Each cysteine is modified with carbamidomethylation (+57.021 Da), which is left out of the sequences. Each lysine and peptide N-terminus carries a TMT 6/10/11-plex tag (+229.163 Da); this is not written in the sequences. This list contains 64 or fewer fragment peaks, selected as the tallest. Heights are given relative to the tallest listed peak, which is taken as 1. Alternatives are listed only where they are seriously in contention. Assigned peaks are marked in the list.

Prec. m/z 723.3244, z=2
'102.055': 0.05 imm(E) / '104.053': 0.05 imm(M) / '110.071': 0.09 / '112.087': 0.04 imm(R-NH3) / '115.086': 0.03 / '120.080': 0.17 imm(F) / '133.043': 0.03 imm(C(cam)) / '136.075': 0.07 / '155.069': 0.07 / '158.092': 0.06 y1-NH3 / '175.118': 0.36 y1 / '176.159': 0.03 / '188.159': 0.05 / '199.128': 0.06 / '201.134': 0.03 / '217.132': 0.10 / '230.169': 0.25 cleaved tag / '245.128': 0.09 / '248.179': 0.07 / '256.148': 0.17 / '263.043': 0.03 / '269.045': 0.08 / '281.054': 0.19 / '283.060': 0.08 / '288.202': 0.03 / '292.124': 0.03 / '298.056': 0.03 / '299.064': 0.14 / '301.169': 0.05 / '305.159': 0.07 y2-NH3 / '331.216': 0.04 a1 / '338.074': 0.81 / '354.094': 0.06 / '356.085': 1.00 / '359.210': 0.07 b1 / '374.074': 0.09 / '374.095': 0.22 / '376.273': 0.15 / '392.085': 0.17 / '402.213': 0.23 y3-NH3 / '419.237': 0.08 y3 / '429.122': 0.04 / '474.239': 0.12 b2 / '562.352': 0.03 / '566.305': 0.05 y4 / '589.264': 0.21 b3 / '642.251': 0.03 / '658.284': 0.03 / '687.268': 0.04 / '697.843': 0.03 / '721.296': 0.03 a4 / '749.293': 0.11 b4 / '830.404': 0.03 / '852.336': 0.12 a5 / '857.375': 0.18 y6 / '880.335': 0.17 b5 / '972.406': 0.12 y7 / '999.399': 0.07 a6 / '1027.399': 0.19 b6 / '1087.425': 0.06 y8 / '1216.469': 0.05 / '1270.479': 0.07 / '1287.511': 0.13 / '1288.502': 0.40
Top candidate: EDDCMFPFR
Probability correct: 99%
Runners-up: none
Modified residues: only the fixed ones
Calculated mass: 1444.6318 Da
Matched intensity: 38%
Backbone bonds with an ion: 7 of 8
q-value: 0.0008
Taxon: Nematostella vectensis
Neutral mass: 1444.634 Da

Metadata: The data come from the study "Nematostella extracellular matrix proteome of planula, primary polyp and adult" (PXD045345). The sample is from Nematostella vectensis. Sample conditions: material: decellularized mesoglea (extracellular matrix). Cleaved with trypsin. Spectra from Q Exactive.